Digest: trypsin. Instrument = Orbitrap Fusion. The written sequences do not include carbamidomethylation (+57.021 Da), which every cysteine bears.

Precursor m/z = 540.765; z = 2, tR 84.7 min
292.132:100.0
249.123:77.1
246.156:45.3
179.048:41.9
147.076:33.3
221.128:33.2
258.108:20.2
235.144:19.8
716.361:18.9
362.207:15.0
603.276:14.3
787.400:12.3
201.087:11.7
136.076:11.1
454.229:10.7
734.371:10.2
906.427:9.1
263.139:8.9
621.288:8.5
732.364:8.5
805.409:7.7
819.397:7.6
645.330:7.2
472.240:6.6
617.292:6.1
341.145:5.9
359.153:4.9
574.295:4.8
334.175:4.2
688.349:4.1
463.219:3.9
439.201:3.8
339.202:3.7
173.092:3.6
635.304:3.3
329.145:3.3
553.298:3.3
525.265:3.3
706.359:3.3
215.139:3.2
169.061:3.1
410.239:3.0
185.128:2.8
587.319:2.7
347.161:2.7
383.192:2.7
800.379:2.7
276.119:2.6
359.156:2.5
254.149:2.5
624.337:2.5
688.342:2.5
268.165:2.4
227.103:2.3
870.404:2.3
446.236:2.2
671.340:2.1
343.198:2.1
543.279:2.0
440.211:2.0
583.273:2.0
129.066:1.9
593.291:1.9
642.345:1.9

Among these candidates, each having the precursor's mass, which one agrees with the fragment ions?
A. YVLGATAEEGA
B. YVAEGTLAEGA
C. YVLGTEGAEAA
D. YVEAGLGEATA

Option B.

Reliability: 99%
Ion assignments:
y2-H2O: 129.07
imm(Y): 136.08
y2: 147.08
a2: 235.14
y3-H2O: 258.11
b2: 263.14
y3: 276.12
y4-H2O: 329.15
b3: 334.18
internal GTLA: 343.20
internal AEGT: 359.16
b4: 463.22
y6-H2O: 543.28
a6: 593.29
b6-H2O: 603.28
b6: 621.29
b7-H2O: 716.36
b7: 734.37
b8-H2O: 787.40
y9-H2O: 800.38
b8: 805.41